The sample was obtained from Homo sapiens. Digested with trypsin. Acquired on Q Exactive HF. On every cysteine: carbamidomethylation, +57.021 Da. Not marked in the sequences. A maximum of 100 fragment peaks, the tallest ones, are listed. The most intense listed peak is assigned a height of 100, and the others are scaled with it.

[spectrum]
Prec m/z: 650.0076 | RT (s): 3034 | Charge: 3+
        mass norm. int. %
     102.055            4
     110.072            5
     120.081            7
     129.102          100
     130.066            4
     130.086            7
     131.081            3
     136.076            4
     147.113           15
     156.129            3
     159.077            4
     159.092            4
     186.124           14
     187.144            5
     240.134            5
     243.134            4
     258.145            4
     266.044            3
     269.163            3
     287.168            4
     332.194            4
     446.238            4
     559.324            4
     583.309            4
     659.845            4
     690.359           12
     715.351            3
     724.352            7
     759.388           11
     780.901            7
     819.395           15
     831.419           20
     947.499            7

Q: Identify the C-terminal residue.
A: K, lysine.

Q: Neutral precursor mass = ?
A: Using (m/z − 1.00728) × 3, the mass is 1947.001 Da.

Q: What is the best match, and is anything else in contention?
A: TGKTIEELEKEMLNGQK (confidence 0.99)

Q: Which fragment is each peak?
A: imm. E (102.055) | y(1)-H2O (129.102) | y(1)-NH3 (130.086) | a(2) (131.081) | y(1) (147.113) | b(2) (159.077) | GK internal (186.124) | IE internal (243.134) | y(2)-NH3 (258.145) | b(3)-H2O (269.163) | b(3) (287.168) | y(3) (332.194) | y(4) (446.238) | y(5) (559.324) | y(11)++ (659.845) | y(6) (690.359) | y(12)-H2O++ (715.351) | y(12)++ (724.352) | b(7) (759.388) | y(13)++ (780.901) | y(7) (819.395) | y(14)++ (831.419) | y(8) (947.499)

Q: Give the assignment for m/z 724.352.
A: m/z 724.352 represents y(12)++, namely the last 12 residues (EELEKEMLNGQK), charge 2+.

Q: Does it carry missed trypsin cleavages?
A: The peptide has 2, after K3 and K10.

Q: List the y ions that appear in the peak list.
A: y1, y3, y4, y5, y6, y7, y8, y11, y12, y13 and y14.